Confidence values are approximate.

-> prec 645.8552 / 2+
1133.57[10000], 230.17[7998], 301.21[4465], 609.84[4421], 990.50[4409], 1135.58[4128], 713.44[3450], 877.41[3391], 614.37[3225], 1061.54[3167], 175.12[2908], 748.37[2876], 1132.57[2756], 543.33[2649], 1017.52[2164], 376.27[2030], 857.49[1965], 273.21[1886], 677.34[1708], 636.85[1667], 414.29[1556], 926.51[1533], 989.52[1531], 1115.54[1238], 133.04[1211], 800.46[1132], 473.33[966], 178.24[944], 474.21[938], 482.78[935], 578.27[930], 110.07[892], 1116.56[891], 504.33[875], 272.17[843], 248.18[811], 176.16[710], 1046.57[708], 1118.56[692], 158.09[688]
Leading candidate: (+229.16)-ALEAVSGC(+57.02)VR
Confidence in the match: 0.99
Formula: C51[13C]4H96N15[15N]O17S
Precursor error: -0.5 ppm
Cleavages seen: 9 of 9
From protein: Methionine--tRNA ligase, mitochondrial (MARS2, A0ABI7YG06)
Taxon: Felis catus
Order taken from the database: none
Marked peaks:
175.12	y_1+
578.27	y_5+
677.34	y_6+
748.37	y_7+
877.41	y_8+
990.50	y_9+
301.21	b_1+
414.29	b_2+
543.33	b_3+
614.37	b_4+
713.44	b_5+
800.46	b_6+
857.49	b_7+
1017.52	b_8+
158.09	y_1-NH3+
474.21	y_4-NH3+
273.21	a_1+
989.52	a_8+
636.85	prec-H2O++
133.04	C(cam) immonium
230.17	tag ion

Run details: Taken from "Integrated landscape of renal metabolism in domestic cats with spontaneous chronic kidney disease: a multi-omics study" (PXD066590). Species of origin: Felis catus. Sample conditions: material: kidney cortex. Cleaved with trypsin. The instrument used was Orbitrap Fusion Lumos.